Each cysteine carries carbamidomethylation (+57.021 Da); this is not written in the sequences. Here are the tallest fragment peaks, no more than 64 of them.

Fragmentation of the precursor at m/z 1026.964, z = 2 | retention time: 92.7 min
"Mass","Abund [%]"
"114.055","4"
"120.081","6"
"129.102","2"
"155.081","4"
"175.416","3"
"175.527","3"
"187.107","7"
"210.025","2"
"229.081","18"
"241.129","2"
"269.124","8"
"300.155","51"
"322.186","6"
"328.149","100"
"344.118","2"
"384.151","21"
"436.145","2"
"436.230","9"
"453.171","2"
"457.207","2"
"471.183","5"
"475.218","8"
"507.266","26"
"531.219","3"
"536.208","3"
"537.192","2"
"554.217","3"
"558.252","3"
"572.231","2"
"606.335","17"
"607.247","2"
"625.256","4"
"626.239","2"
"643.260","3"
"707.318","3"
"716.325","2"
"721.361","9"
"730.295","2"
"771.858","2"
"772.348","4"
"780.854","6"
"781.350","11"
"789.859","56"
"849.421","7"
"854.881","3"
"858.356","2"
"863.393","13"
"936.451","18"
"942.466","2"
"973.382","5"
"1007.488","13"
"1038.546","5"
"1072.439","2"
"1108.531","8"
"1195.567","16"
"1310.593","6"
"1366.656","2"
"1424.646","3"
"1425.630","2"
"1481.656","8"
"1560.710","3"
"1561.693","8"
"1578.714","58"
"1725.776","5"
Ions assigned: y2 322.186 | y3 436.230 | y4 507.266 | y5 606.335 | y6 721.361 | y7 849.421 | y8 936.451 | y9 1007.488 | y10 1108.531 | y11 1195.567 | y12 1310.593 | y13 1424.646 | y14 1481.656 | y15 1578.714 | y15++ 789.859 | y16 1725.776 | y16++ 863.393 | b1 114.055 | b2 229.081 | b3 328.149 | b4 475.218 | b8 858.356 | y15-H2O 1560.710 | y15-NH3 1561.693 | y15-H2O++ 780.854 | y15-NH3++ 781.350 | y16-NH3++ 854.881 | b4-H2O 457.207 | a3 300.155 | PG internal 155.081 | PGN internal 269.124 | PGND internal 384.151 | PGNDS internal 471.183 | PGNDST internal 572.231 | imm F 120.081
Possible sequences:
* [Acetyl]-ADVFPGNDSTASQDVANRF (prob. 99%)
Share of listed intensity explained: 87% | Bonds covered: 17 of 18 | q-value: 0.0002 | Protein match: Protein kinase C alpha type (PRKCA, P17252) | Residues: 2-20 | Organism: Homo sapiens

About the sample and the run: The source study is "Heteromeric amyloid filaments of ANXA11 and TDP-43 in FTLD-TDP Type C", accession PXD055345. Source species: Homo sapiens. Sample conditions: material: prefrontal cortex, sarkosyl-insoluble filament extract; clinical group: FTLD-TDP type C; extract: sarkosyl-insoluble, chymotrypsin digest; fraction: 2. Proteolysis was carried out with chymotrypsin. Recorded with HCD fragmentation (instrument: Q Exactive Plus).